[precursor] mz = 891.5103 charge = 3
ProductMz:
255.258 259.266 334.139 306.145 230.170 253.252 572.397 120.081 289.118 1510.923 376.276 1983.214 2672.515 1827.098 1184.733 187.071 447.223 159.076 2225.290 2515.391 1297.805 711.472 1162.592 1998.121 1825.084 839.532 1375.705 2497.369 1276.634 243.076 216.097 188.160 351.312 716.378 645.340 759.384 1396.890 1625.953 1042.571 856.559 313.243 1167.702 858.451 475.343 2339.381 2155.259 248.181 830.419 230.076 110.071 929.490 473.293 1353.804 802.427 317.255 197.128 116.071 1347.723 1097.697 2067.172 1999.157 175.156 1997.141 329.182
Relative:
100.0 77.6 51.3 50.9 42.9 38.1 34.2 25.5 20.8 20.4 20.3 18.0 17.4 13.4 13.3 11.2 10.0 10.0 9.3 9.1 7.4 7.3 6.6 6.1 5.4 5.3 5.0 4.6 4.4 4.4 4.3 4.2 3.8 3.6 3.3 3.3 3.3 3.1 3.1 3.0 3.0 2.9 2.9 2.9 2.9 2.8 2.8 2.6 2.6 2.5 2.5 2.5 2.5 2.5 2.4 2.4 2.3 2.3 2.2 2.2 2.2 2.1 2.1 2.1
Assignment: (tmt)-NFLAGDK(lac)DNVISQIQRPVK(tmt) - 75%; else another sequence or form - 25%
Neutral mass: 2671.509 Da
What each peak is: 120.081 (immonium F), 230.170 (tag ion), 329.182 (internal ISQ), 376.276 (y1), 475.343 (y2), 572.397 (y3), 711.472 (y4-NH3), 830.419 (b6-NH3), 839.532 (y5-NH3), 856.559 (y5), 1097.697 (y7), 1162.592 (b8), 1167.702 (y8-NH3), 1184.733 (y8), 1276.634 (b9), 1297.805 (y9), 1375.705 (b10), 1396.890 (y10), 1510.923 (y11), 1625.953 (y12), 1998.121 (y15), 2672.515 (parent)

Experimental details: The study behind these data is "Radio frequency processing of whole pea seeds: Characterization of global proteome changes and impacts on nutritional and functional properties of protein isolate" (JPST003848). The biological material was derived from Lathyrus oleraceus subsp. oleraceus. The sample: material: seed protein isolate. Proteolysis was carried out with trypsin. MS instrument: Q Exactive.